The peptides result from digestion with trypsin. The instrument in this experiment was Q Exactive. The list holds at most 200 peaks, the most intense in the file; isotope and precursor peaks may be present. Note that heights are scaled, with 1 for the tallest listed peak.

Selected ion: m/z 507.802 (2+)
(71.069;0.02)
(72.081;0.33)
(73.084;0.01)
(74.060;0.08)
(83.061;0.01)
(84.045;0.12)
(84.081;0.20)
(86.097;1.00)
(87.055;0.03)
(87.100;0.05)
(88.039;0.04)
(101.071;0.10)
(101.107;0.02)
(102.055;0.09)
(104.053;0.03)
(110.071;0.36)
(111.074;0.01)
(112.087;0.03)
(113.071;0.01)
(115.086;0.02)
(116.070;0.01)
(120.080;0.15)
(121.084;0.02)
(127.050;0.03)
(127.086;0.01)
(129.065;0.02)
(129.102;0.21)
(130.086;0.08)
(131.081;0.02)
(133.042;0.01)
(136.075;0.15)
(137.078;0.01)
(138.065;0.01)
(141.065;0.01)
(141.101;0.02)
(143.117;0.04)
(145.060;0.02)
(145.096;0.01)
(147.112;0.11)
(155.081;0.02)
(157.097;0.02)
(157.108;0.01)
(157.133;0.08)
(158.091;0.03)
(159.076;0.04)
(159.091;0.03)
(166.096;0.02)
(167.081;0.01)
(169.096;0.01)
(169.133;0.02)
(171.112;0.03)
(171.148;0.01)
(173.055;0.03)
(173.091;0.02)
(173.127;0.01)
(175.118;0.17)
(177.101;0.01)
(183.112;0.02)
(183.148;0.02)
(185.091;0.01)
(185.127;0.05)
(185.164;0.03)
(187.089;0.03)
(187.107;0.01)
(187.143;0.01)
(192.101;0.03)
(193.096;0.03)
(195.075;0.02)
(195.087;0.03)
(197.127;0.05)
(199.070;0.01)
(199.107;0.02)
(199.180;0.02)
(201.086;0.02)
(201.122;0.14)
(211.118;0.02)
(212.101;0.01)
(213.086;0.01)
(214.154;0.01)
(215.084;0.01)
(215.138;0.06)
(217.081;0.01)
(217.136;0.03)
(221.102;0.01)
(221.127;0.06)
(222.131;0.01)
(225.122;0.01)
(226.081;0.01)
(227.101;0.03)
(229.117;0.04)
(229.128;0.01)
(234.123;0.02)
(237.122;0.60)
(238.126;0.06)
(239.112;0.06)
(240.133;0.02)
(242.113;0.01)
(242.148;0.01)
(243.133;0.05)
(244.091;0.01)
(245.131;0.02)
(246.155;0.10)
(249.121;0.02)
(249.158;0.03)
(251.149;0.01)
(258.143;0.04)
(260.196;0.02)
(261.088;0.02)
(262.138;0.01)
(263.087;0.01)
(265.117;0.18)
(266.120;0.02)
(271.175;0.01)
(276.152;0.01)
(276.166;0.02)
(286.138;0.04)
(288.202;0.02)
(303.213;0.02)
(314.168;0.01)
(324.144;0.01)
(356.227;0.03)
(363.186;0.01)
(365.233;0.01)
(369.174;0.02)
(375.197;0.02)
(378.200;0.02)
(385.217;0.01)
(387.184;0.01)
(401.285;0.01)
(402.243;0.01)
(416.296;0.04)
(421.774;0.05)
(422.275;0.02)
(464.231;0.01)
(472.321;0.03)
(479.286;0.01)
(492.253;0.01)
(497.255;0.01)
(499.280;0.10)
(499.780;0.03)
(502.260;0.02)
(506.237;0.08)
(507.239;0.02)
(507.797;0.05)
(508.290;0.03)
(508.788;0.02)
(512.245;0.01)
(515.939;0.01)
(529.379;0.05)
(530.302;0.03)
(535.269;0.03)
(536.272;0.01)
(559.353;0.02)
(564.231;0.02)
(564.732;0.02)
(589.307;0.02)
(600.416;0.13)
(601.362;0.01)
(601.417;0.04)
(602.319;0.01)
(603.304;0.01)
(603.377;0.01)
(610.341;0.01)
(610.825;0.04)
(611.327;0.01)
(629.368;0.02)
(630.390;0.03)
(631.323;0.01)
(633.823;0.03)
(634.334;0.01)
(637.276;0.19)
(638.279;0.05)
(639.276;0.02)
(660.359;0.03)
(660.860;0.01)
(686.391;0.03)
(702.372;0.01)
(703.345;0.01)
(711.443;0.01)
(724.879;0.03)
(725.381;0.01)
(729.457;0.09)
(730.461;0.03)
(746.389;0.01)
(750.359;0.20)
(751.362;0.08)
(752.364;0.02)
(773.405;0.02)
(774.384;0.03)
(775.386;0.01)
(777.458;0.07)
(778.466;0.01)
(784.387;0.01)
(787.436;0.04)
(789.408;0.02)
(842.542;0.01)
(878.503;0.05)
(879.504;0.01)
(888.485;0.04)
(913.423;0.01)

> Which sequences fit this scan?
GDLEALIRK, probability 0.99

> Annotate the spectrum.
84.045 immonium E-H2O, 84.081 immonium K-NH3, 86.097 immonium L/I, 87.100 immonium L/I iso1, 88.039 immonium D, 101.107 immonium K, 102.055 immonium E, 112.087 immonium R-NH3, 129.102 y1-H2O, 130.086 y1-NH3, 145.060 a2, 147.112 y1, 173.055 b2, 258.143 a3, 286.138 b3, 303.213 y2, 314.168 internal LEA, 356.227 y6-H2O^2+, 365.233 y6^2+, 416.296 y3, 421.774 y7^2+, 422.275 y7^2+ iso1, 479.286 y8^2+, 499.280 precursor-NH3^2+, 499.780 precursor-NH3^2+ iso1, 507.797 precursor^2+, 529.379 y4, 600.416 y5, 601.417 y5 iso1, 711.443 y6-H2O, 729.457 y6, 730.461 y6 iso1, 842.542 y7
Probably co-isolated: TYIMMEAR, charge 2, m/z 507.74; its peaks: 175.118 y1, 246.155 y2, 265.117 b2, 375.197 y3, 378.200 b3, 506.237 y4, 637.276 y5, 750.359 y6, 913.423 y7